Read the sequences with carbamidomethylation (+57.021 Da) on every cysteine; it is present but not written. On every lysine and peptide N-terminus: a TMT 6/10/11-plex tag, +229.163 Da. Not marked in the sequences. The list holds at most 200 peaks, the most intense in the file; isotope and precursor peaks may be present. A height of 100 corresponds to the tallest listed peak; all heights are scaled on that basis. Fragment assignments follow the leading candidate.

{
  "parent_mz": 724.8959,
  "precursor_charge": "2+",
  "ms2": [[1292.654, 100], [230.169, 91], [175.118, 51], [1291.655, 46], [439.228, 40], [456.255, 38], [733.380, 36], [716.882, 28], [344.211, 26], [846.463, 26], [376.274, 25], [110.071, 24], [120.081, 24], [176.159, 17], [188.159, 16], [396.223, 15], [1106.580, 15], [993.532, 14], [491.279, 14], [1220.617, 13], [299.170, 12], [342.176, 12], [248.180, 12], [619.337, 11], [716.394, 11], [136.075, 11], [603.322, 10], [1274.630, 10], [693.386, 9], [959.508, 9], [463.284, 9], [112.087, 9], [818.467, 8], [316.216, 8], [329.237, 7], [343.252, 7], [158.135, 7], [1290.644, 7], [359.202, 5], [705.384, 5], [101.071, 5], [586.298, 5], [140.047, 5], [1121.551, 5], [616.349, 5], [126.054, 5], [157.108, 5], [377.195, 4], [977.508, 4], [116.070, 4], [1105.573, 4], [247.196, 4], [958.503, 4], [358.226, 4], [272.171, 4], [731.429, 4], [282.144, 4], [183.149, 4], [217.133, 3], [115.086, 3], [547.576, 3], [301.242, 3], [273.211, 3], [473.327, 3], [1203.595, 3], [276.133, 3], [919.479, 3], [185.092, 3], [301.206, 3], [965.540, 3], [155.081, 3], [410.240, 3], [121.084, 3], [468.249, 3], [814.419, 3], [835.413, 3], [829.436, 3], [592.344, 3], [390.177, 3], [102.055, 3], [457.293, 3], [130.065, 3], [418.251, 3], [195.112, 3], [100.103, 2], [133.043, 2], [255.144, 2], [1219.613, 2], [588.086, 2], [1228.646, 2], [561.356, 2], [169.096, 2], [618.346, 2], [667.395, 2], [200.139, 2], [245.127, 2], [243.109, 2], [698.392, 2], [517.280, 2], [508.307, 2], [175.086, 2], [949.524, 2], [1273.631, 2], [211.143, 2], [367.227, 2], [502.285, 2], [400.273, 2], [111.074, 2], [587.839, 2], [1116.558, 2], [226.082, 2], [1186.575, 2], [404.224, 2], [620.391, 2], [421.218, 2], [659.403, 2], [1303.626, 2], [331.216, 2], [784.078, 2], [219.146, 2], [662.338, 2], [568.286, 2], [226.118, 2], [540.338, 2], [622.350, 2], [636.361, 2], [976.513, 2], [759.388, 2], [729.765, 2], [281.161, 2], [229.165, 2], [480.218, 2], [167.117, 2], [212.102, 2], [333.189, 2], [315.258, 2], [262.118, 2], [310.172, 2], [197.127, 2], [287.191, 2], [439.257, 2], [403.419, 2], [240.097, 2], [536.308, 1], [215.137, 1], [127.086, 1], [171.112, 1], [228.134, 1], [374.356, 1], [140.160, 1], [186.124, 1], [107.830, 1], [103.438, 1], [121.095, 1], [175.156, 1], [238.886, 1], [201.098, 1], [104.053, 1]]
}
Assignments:
y1 +R: 175.118
y3 +PS: 359.202
y4 +P: 456.255
y5 +F: 603.322
y8 +QNI: 958.503
y9 +F: 1105.573
b1 +N: 344.211
b2 +F: 491.279
b3 +Q: 619.337
b4 +N: 733.380
b5 +I: 846.463
b6 +F: 993.532
y1-H2O: 157.108
y3-NH3: 342.176
y4-NH3: 439.228
y5-NH3: 586.298
y6-H2O: 698.392
b5-NH3: 829.436
b6-NH3: 976.513
a1: 316.216
a2: 463.284
a4: 705.384
a5: 818.467
a6: 965.540
internal PPS: 282.144
internal FQN: 390.177
Q immonium: 101.071
R-NH3 immonium: 112.087
F immonium: 120.081
cleaved tag: 230.169
F immonium iso1: 121.084
Potential peptides:
1. NFQNIFPPSR	0.99
Modifications: only the fixed ones; Molecular formula: C64[13C]4H102N17[15N]O17; Calculated mass: 1447.7775 Da; Mass error: -0.2 ppm; Backbone bonds with an ion: 8 of 9; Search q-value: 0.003; Precursor neutral mass: 1447.777 Da

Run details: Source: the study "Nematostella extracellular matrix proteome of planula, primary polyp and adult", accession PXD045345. The sample was taken from Nematostella vectensis. Conditions of this sample: material: decellularized mesoglea (extracellular matrix). Proteolytic enzyme: trypsin. These spectra were measured on Q Exactive.